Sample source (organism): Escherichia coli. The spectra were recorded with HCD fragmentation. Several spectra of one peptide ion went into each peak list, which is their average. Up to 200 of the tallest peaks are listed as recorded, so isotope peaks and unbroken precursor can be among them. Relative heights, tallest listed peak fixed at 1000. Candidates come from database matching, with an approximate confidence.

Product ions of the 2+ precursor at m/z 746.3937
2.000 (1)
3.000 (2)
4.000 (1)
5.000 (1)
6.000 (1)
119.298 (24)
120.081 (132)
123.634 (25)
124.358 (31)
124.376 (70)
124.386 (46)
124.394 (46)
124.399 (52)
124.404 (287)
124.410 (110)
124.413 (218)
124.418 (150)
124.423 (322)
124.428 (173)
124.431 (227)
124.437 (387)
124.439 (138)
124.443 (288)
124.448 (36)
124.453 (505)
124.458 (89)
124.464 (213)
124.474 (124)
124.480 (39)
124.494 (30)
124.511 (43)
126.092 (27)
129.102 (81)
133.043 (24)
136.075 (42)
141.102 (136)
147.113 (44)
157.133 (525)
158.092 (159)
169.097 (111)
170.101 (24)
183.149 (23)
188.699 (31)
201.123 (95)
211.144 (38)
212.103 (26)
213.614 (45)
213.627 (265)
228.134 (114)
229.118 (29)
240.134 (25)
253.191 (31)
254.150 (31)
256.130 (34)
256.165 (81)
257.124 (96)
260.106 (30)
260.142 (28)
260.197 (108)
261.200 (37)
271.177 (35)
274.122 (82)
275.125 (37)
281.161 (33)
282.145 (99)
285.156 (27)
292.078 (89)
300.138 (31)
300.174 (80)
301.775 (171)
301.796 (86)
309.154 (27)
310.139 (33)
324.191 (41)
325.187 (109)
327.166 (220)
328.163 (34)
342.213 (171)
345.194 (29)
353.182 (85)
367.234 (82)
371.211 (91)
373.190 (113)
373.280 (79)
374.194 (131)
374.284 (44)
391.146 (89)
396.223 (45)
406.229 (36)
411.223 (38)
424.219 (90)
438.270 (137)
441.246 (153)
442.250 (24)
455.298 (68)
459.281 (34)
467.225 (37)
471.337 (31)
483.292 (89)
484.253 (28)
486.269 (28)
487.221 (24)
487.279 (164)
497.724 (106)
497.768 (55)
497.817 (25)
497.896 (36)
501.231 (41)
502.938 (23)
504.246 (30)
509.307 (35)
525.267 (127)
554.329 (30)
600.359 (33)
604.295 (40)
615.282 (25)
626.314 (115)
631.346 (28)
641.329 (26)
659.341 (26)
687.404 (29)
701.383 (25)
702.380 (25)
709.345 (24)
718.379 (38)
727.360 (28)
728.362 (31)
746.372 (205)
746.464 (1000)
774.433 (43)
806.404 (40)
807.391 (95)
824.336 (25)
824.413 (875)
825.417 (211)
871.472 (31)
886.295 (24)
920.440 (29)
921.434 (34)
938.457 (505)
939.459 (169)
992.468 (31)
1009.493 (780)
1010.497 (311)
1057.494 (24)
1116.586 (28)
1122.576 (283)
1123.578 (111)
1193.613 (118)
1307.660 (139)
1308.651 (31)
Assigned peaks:
mz,ion
324.19,y2
411.22,y3
525.27,y4
626.31,y5
727.36,y6
824.41,y7
938.46,y8
1009.49,y9
1122.58,y10
1193.61,y11
1307.66,y12
483.29,b5
554.33,b6
709.35,y6-H2O
806.40,y7-H2O
807.39,y7-NH3
920.44,y8-H2O
921.43,y8-NH3
992.47,y9-NH3
281.16,b3-H2O
282.15,b3-NH3
353.18,b4-NH3
157.13,a2
271.18,a3
455.30,a5
256.17,int(ALA)
396.22,int(LANP)
501.23,int(PTTNS)
136.08,Y immonium
825.42,y7 13C
939.46,y8 13C
1010.50,y9 13C
1123.58,y10 13C
1308.65,y12 13C
Top hit: AINALANPTTNSYK[Methyl] (almost certain)
Mods: methylation on K14
Theoretical neutral mass: 1490.7729 Da
Cleavages seen: 11 of 13
Order not fixed by the main ion series: A1-I2, Y13-K14